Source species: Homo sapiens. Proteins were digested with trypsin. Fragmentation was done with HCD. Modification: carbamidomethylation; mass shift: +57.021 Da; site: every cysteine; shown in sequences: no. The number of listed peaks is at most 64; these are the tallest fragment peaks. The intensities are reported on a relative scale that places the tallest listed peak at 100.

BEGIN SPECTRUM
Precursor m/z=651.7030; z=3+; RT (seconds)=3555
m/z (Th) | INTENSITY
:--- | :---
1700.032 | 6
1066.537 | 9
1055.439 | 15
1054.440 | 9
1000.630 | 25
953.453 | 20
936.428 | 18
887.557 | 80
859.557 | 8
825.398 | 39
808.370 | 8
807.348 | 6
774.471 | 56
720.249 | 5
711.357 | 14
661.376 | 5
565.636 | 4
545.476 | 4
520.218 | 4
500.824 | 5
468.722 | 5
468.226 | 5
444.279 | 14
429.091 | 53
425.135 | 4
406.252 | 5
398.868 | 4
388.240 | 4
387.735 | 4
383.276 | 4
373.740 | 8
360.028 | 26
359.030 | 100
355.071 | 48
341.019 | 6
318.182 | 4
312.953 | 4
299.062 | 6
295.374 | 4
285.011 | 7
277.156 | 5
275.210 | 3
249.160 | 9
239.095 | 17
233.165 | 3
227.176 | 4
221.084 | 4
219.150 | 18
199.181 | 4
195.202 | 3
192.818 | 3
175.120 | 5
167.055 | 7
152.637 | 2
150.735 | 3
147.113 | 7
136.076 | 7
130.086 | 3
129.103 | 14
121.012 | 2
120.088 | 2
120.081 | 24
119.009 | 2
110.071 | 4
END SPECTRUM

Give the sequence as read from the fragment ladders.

For precursor m/z 651.7030 and charge 3+: neutral mass 1952.087 Da.

Stepping through the y ions from the C-terminus, beginning from water plus a proton (19.018):
y1 147.113: +128.095 = K
y2 275.210: +128.097 = K
y3 406.252: +131.042 = M
y 711.357: +305.105 = an unresolved gap
y 825.398: +114.041 = N
y 953.453: +128.055 = Q
y 1066.537: +113.084 = L/I
Mass difference, last y ion to MH+: 886.56 = an unresolved gap

With a proton (1.007) as the starting point, the b ladder from the N-terminus reads:
b2 227.176: +226.169 = a gap consistent with L/I + L/I
b3 383.276: +156.100 = R
b 774.471: +391.195 = an unresolved gap
b 887.557: +113.086 = L/I
b 1000.630: +113.073 = L/I

What the steps support is {226.169}R{391.195}LLQN{305.105}MKK; they leave the rest open. Mass does not tell L from I, so L stands for either.

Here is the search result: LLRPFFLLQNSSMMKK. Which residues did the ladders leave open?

226.169: LL, 226.168 by calculation
391.195: PFF, 391.190 by calculation
305.105: SSM, 305.105 by calculation
Calculated mass 1952.074 Da; observed 1952.087 Da.

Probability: 0.99
What each peak is: 147.113 y1, 275.210 y2, 406.252 y3, 711.357 y6, 825.398 y7, 953.453 y8, 1066.537 y9, 227.176 b2, 383.276 b3, 774.471 b6, 387.735 b6^2, 887.557 b7, 444.279 b7^2, 1000.630 b8, 500.824 b8^2, 129.103 y1-18, 130.086 y1-17, 388.240 y3-18, 808.370 y7-17, 936.428 y8-17, 468.226 y8-18^2, 468.722 y8-17^2, 199.181 a2, 859.557 a7, 120.081 imm. F